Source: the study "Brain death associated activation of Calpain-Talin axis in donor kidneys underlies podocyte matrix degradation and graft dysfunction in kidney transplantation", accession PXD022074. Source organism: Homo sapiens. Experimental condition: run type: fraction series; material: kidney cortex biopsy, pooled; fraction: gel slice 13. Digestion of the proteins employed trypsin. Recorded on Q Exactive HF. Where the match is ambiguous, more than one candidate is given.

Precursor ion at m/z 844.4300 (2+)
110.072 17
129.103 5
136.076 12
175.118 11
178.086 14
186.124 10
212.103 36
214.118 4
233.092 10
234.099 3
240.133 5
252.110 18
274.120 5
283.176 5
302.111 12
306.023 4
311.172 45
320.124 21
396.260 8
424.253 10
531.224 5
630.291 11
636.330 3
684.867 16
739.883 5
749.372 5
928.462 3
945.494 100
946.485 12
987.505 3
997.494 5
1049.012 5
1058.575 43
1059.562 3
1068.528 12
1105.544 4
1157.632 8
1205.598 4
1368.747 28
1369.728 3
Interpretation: (+42.01)-YNPNVLPVQC(+57.02)TGKR
Reliability: tentative
Other contenders: none
Precursor neutral mass: 1686.845 Da
Explained peaks:
immonium Y	136.076
y1	175.118
a1	178.086
internal GK	186.124
internal NP	212.103
internal NV	214.118
b2-H2O	302.111
internal PNV	311.172
b2	320.124
internal PNVL	424.253
b4	531.224
b5	630.291
y12(2+)	684.867
y6	749.372
y8-NH3	928.462
y8	945.494
y9	1058.575
y10	1157.632
y12	1368.747